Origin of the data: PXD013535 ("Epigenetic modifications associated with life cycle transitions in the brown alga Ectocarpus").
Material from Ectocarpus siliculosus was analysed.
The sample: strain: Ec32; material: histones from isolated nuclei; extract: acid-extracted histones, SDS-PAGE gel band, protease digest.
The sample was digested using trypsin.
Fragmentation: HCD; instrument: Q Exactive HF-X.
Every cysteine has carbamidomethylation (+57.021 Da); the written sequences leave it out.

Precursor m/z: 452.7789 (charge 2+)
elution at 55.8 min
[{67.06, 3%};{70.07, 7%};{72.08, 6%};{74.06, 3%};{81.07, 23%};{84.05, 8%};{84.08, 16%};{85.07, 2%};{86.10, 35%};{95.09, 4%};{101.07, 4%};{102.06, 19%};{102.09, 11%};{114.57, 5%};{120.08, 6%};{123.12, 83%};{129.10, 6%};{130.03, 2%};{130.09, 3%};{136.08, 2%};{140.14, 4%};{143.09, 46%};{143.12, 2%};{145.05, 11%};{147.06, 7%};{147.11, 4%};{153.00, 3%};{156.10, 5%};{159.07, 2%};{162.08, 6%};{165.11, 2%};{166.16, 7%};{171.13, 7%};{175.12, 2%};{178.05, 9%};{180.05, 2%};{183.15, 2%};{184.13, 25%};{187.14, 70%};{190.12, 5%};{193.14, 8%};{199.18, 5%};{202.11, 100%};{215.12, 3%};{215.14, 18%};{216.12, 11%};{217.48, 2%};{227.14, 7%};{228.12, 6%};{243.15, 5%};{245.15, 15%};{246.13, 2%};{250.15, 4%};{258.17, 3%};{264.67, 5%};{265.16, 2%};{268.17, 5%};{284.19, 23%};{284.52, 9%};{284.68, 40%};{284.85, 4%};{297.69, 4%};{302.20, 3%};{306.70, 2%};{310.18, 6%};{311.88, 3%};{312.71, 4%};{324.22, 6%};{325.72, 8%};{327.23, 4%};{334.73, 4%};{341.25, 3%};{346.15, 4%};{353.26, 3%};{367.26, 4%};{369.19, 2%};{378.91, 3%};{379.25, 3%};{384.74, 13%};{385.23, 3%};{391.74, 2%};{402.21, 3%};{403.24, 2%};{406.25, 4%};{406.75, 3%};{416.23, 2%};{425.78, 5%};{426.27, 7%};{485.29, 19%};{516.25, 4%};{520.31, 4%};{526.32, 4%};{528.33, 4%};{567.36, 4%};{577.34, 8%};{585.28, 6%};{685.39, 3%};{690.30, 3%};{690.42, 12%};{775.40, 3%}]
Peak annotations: 147.11 = y1 | 310.18 = y2 | 520.31 = y4 | 577.34 = y5 | 690.42 = y6 | 215.14 = b2 | 129.10 = y1-18 | 130.09 = y1-17 | 74.06 = a1 | 187.14 = a2 | 70.07 = Imm-P | 84.08 = Imm-K-17 | 86.10 = Imm-L/I | 136.08 = Imm-Y
Top candidate: TLLGPLYK (0.98)
Modified residues: none; Mass error: +0.3 ppm; Matched intensity: 21%; Source protein: Uncharacterized protein (Esi_0075_0023, D7G6H8); Protein positions: 46-53; Taxon: Ectocarpus siliculosus; Precursor neutral mass: 903.543 Da; Order not fixed by the main ion series: T1-L2, P5-L6